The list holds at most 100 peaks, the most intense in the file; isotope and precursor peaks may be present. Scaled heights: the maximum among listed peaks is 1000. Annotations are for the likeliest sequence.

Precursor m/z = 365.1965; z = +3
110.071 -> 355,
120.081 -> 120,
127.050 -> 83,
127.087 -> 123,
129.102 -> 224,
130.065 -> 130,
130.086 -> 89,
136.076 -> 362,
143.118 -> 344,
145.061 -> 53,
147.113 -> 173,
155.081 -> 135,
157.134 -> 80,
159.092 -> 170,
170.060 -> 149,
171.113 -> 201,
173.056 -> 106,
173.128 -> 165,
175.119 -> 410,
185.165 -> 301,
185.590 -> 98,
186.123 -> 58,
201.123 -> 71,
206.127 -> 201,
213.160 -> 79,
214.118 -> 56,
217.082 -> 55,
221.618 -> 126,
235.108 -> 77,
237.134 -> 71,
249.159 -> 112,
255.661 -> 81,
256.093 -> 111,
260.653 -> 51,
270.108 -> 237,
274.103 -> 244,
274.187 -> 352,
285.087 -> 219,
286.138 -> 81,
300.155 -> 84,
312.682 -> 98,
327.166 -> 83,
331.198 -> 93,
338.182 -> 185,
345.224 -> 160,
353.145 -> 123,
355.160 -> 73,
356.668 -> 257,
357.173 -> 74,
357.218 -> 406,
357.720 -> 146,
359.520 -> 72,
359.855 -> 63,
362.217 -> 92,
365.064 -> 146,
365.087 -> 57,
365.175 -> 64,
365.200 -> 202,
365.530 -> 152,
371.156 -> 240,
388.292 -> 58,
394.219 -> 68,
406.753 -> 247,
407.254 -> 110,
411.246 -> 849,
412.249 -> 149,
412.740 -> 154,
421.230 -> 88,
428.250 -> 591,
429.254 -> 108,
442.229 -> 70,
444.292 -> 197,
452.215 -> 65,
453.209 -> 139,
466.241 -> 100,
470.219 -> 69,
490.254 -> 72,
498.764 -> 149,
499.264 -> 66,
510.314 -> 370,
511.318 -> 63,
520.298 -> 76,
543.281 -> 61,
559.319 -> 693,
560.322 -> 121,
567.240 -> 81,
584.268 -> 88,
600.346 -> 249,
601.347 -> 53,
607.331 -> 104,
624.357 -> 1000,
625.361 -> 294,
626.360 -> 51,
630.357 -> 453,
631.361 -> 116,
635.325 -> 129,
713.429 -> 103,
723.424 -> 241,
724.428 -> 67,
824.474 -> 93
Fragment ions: [(110.071, "imm. H"), (127.087, "a2"), (155.081, "b2"), (175.119, "y1"), (206.127, "y3++"), (255.661, "y4++"), (256.093, "internal-GDT-H2O"), (270.108, "b3"), (274.103, "internal-GDT"), (274.187, "y2"), (312.682, "y5++"), (353.145, "b4-H2O"), (359.520, "precursor-NH3+++"), (359.855, "precursor-NH3+++ iso1"), (362.217, "y6++"), (371.156, "b4"), (394.219, "y3-NH3"), (411.246, "y3"), (412.249, "y3 iso1"), (412.740, "y7++"), (452.215, "b5-H2O"), (490.254, "y9-NH3++"), (498.764, "y9++"), (499.264, "y9++ iso1"), (510.314, "y4"), (511.318, "y4 iso1"), (567.240, "b6-NH3"), (584.268, "b6"), (607.331, "y5-NH3"), (624.357, "y5"), (625.361, "y5 iso1"), (626.360, "y5 iso2"), (723.424, "y6"), (724.428, "y6 iso1"), (824.474, "y7")]
Putative IDs:
1. PGDTVNVHVR (99%)
Formula: C46H76N16O15 | Theoretical neutral mass: 1092.5676 Da | Mass error: +0.1 ppm | Cleavages seen: 9 of 9 | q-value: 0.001 | From protein: Large ribosomal subunit protein bL19 (rplS, A0A2A2UJQ7) | Organism: Streptomyces albidoflavus | Precursor neutral mass: 1092.568 Da

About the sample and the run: The protease here was trypsin. The peptide ions were fragmented by HCD; the mass spectrometer was Orbitrap Exploris 480.